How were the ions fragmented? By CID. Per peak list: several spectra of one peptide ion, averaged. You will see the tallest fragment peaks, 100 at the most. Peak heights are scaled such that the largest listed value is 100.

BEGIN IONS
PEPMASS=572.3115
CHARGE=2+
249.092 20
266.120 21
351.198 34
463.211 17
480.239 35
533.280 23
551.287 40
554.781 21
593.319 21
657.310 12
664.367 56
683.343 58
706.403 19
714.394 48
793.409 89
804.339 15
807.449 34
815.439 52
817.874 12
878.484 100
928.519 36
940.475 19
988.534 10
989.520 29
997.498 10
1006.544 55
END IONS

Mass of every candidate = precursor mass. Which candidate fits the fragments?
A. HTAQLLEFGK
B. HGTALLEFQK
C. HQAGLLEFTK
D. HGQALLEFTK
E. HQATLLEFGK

Answer: E (HQATLLEFGK). How many b and y ions match? 10 for A, 6 for B, 5 for C, 2 for D and 13 for E.

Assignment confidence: almost certain, 99%
Marked peaks: 249.092 is b2-17, 266.120 is b2, 351.198 is y3, 463.211 is y4-17, 480.239 is y4, 533.280 is b5-18, 551.287 is b5, 593.319 is y5, 664.367 is b6, 706.403 is y6, 793.409 is b7, 807.449 is y7, 878.484 is y8, 940.475 is b8, 988.534 is y9-18, 989.520 is y9-17, 997.498 is b9, 1006.544 is y9